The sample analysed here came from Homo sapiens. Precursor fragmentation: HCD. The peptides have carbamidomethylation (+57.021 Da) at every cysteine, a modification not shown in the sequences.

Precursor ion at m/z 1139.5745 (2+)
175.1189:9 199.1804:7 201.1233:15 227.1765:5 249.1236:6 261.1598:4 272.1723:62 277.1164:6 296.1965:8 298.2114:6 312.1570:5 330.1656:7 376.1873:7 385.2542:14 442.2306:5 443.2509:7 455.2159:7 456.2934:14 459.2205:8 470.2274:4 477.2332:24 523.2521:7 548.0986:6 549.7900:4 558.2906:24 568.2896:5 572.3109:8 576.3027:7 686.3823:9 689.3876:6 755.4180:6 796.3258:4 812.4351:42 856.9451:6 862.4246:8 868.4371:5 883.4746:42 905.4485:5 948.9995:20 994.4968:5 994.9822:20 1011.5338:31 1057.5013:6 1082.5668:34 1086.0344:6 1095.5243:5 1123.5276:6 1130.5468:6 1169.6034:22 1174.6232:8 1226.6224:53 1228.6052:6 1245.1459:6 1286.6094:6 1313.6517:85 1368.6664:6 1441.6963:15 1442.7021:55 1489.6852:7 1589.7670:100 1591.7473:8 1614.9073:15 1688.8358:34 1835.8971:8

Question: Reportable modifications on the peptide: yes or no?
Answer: No, none.

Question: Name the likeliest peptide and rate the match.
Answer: ISIEFVFESGSAQAGGNQALPR - almost certain

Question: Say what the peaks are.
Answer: 175.1189 = y1 | 272.1723 = y2 | 385.2542 = y3 | 456.2934 = y4 | 755.4180 = y7 | 812.4351 = y8 | 883.4746 = y9 | 1011.5338 = y10 | 1082.5668 = y11 | 1169.6034 = y12 | 1226.6224 = y13 | 1313.6517 = y14 | 1442.7021 = y15 | 1589.7670 = y16 | 1688.8358 = y17 | 1835.8971 = y18 | 201.1233 = b2 | 443.2509 = b4 | 689.3876 = b6 | 576.3027 = y12-18^2 | 296.1965 = b3-18 | 572.3109 = b5-18 | 249.1236 = int EF-28 | 277.1164 = int EF | 312.1570 = int SIE-18 | 330.1656 = int SIE | 376.1873 = int EFV | 477.2332 = int SIEF | 523.2521 = int EFVF

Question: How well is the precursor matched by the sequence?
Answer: The calculated m/z equals 1139.5768; accordingly, the error equals -2.0 ppm.

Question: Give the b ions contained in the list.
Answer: b2, b4 and b6.

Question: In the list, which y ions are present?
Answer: y1, y2, y3, y4, y7, y8, y9, y10, y11, y12, y13, y14, y15, y16, y17 and y18.